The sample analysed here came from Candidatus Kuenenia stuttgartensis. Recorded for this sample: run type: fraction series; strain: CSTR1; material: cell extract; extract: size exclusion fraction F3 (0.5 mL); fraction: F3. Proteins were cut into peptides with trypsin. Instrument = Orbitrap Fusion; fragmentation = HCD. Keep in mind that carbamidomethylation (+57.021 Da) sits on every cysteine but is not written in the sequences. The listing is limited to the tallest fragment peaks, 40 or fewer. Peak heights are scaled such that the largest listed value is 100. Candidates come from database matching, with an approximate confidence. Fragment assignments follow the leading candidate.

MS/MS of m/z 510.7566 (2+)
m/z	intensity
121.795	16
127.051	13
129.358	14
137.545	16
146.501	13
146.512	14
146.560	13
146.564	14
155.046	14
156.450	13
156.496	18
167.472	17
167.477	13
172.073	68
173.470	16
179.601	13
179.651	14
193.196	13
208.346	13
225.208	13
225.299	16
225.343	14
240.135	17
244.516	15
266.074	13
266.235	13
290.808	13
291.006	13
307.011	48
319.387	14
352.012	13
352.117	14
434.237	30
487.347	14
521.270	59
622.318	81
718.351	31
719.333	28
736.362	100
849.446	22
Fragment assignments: y7 = 736.362, y6 = 622.318, b2 = 172.073, y5 = 521.270, y7-H2O = 718.351, y4 = 434.237, y7-NH3 = 719.333, y8 = 849.446, b2-NH3 = 155.046
Call: GNLNTSSTAR, probability 0.99
Formula: C39H69N15O17 | Matched intensity: 48% | Bond coverage: 5 of 9 | Peptide ends: one end was not made by the enzyme | Residues whose order the peaks leave open: G1-N2, S7-R10